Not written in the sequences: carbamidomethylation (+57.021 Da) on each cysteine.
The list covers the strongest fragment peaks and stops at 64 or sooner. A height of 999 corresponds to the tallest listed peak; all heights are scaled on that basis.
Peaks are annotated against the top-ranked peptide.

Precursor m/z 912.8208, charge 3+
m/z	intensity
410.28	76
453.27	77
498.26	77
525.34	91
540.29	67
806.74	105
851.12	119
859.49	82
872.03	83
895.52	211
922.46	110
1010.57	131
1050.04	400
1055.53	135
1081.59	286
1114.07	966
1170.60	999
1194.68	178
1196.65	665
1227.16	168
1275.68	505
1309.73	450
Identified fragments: y5 525.34, y9 1010.57, y10 +W 1196.65, y11 +L 1309.73, y19 2+ 1114.07, y20 2+ +L 1170.60, y21 2+ +L 1227.16, y22 2+ +P 1275.68, internal-PLLE 453.27
Plausible peptides:
1. VSPLLEGSTTQQWLWNNTRPLAKP (prob. 0.90)
Mods: none
Monoisotopic mass: 2735.4395 Da
Intensity explained: 68%
Stretches of unproven order: V1-S2, E6-W13, N16-R19, P20-P24

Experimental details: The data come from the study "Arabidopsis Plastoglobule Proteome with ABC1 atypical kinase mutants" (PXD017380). Species sampled: Arabidopsis thaliana. Conditions of this sample: strain: Col-0; time: 2.5 weeks growth; medium: soil, 16 hour photoperiod. Cleavage enzyme: trypsin. Instrument = Q Exactive.